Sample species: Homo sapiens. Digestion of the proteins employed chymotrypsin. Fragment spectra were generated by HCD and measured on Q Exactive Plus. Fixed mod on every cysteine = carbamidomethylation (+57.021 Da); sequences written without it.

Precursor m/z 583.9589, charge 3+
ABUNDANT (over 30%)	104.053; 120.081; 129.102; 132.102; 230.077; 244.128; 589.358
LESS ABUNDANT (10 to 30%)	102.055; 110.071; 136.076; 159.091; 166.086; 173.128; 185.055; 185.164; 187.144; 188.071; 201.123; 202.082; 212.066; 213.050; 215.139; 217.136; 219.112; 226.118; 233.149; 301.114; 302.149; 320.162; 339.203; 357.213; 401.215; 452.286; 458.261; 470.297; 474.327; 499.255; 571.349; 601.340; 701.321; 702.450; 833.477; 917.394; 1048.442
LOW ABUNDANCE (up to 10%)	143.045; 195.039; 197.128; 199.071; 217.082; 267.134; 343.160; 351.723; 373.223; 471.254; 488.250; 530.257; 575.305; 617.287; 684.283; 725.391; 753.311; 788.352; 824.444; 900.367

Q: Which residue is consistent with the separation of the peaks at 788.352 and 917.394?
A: Taking the difference yields 129.042, in agreement with glutamate (E), residue mass 129.043.

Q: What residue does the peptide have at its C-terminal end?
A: Residue: leucine or isoleucine (L/I).

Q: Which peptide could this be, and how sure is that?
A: DNASKNASEMIDKLTL
Match probability: 99%
Runners-up: n/a

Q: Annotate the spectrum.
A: 102.06 imm E, 104.05 imm M, 132.10 y1, 199.07 int. SE-H2O, 202.08 a2, 212.07 b2-H2O, 213.05 b2-NH3, 215.14 y2-H2O, 217.08 int. SE, 230.08 b2, 233.15 y2, 244.13 int. DK, 301.11 b3, 351.72 y6++, 357.21 int. IDK, 401.22 int. NASK, 458.26 int. DKLT, 470.30 int. IDKL, 474.33 y4, 488.25 int. MIDK, 571.35 y5-H2O, 589.36 y5, 701.32 b7, 725.39 y13++, 788.35 b8, 833.48 y7, 900.37 b9-NH3, 917.39 b9, 1048.44 b10

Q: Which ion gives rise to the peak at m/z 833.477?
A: m/z 833.477 is y7: the last 7 residues (MIDKLTL), charge 1+.

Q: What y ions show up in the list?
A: y1, y2, y4, y5, y6, y7 and y13.